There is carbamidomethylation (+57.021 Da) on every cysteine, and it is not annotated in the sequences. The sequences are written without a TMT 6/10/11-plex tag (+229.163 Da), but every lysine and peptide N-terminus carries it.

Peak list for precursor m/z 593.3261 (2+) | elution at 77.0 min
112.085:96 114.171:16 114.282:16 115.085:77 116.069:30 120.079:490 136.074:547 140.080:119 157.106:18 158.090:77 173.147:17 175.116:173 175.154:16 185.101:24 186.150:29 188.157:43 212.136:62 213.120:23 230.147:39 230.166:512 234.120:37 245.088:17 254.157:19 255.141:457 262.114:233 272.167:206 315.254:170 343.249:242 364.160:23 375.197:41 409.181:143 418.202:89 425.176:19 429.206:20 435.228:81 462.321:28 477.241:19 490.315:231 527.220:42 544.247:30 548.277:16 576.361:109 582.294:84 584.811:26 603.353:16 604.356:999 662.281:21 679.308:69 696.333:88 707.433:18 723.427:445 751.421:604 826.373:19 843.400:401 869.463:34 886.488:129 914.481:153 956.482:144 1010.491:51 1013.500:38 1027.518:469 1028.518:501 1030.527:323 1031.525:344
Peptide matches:
1. IFNFYPR: 99%
PTMs: only the fixed ones
Calculated mass: 1184.6545 Da
Precursor mass error: -14.2 ppm
Cleavages seen: 6 of 6
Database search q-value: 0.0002
Source protein: Dihydropyrimidinase-related protein 4 (Dpysl4, O35098)
Taxon: Mus musculus
Neutral mass: 1184.638 Da
Order not fixed by the main ion series: none
Annotation: immonium R-NH3 (112.09), immonium F (120.08), immonium Y (136.07), y1-H2O (157.11), y1-NH3 (158.09), y1 (175.12), whole tag (230.17), int. FN-CO (234.12), y2-H2O (254.16), y2-NH3 (255.14), int. FN (262.11), y2 (272.17), a1 (315.25), b1 (343.25), int. FNF (409.18), y3-NH3 (418.20), int. NFY (425.18), y3 (435.23), a2 (462.32), b2 (490.32), a3 (576.36), y4 (582.29), precursor-NH3^2 (584.81), b3 (604.36), y5-NH3 (679.31), y5 (696.33), a4 (723.43), b4 (751.42), y6-NH3 (826.37), y6 (843.40), a5 (886.49), b5 (914.48)

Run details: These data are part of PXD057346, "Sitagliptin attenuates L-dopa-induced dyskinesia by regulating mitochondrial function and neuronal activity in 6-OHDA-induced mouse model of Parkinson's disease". Biological source: Mus musculus. Recorded for this sample: run type: fraction series; material: striatum; mixed conditions: vehicle + L-dopa and sitagliptin + L-dopa; fraction: fraction 07. For digestion, trypsin was used. Mass spectrometer: Orbitrap Exploris 240. Fragmentation method: HCD.